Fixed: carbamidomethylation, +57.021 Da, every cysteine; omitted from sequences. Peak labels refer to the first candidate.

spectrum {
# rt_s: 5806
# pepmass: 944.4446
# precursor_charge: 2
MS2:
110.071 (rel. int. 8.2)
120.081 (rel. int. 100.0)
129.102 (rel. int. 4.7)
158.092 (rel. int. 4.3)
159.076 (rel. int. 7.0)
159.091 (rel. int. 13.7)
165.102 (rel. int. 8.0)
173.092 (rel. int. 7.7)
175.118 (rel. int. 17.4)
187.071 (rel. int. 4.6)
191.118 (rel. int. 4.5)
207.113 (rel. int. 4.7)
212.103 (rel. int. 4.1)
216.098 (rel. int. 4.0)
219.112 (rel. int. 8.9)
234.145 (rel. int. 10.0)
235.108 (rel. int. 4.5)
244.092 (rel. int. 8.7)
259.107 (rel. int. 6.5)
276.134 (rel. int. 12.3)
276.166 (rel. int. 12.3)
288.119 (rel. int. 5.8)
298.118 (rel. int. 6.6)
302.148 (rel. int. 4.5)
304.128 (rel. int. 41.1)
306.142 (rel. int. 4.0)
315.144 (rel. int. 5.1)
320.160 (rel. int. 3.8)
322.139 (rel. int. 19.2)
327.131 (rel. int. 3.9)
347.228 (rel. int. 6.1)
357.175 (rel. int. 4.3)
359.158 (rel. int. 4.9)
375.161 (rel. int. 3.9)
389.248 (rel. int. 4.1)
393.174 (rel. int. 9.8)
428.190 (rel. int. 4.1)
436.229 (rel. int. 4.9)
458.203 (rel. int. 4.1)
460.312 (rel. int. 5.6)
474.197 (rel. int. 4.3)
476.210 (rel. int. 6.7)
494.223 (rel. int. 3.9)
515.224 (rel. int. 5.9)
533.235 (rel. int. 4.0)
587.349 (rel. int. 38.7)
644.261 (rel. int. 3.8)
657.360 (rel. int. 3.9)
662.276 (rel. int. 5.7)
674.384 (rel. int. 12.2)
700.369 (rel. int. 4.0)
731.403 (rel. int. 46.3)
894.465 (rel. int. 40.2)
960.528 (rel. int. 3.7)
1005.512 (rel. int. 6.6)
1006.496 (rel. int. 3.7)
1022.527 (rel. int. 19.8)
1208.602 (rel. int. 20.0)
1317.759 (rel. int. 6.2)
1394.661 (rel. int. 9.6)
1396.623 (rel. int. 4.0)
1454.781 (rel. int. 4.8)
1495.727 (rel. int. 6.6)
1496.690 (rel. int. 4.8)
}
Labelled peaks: 175.118: y1 +R | 276.166: y2 +T | 389.248: y3 +L | 587.349: y5 +PT | 674.384: y6 +S | 731.403: y7 +G | 894.465: y8 +Y | 1022.527: y9 +Q | 1208.602: y10 +W | 1394.661: y12 +GE | 322.139: b3 +SSF | 393.174: b4 +A | 494.223: b5 +T | 158.092: y1-17 | 657.360: y6-17 | 304.128: b3-18 | 375.161: b4-18 | 476.210: b5-18 | 533.235: b6-18 | 662.276: b7-18 | 159.076: internal TG | 173.092: internal AT | 187.071: internal GE | 191.118: internal FA-28 | 207.113: internal SF-28 | 219.112: internal FA | 235.108: internal SF | 288.119: internal TGE | 302.148: internal FAT-18 | 306.142: internal SFA | 315.144: internal WQ | 320.160: internal FAT | 474.197: internal TGEW | 120.081: F immonium | 159.091: W immonium
Peptide call: SSFATGEWQYGSPTLTR - 0.99
Modifications: none | Elemental formula: C84H122N22O28 | Theoretical neutral mass: 1886.8799 Da | Cleavages seen: 12 of 16 | Measured neutral mass: 1886.875 Da

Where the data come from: Protease used: trypsin. Instrument: Q Exactive, HCD.